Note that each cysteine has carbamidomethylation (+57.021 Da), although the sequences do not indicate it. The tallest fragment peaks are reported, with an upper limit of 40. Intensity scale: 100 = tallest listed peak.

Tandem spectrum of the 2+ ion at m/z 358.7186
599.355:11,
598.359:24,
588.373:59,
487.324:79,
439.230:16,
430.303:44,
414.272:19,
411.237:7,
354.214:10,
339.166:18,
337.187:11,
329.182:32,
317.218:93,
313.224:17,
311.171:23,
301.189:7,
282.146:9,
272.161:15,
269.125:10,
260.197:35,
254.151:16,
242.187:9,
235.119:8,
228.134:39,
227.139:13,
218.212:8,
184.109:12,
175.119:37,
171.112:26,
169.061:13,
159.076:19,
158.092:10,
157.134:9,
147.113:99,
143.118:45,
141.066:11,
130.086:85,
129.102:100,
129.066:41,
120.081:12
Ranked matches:
1. GATGLGLK | 99%
Modified residues: none
Explained intensity: 76%
Bond coverage: 6 of 7
Protein: Large ribosomal subunit protein bL12 (rplL, B4EYV0)
Protein positions: 75-82
Measured neutral mass: 715.423 Da
Peak identities:
599.355:11 ?,
598.359:24 ?,
588.373:59 y6,
487.324:79 y5,
439.230:16 b6-H2O,
430.303:44 y4,
414.272:19 ?,
411.237:7 ?,
354.214:10 ?,
339.166:18 ?,
337.187:11 ?,
329.182:32 int TGLG,
317.218:93 y3,
313.224:17 ?,
311.171:23 ?,
301.189:7 ?,
282.146:9 ?,
272.161:15 int TGL,
269.125:10 b4-H2O,
260.197:35 y2,
254.151:16 int TGL-H2O,
242.187:9 y2-H2O,
235.119:8 ?,
228.134:39 int GLG,
227.139:13 ?,
218.212:8 ?,
184.109:12 ?,
175.119:37 ?,
171.112:26 int GL,
169.061:13 ?,
159.076:19 int TG,
158.092:10 ?,
157.134:9 ?,
147.113:99 y1,
143.118:45 int GL-CO,
141.066:11 int TG-H2O,
130.086:85 y1-NH3,
129.102:100 y1-H2O,
129.066:41 b2,
120.081:12 ?

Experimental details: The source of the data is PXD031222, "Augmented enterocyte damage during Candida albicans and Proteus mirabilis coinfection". Species listed for the study: Candida albicans and Proteus mirabilis HI4320. Sample conditions: strain: HI4320; medium: KBM cell culture medium; treatment: none (unconditioned medium); time: 5 h. Enzyme: trypsin. Acquisition instrument: Q Exactive HF.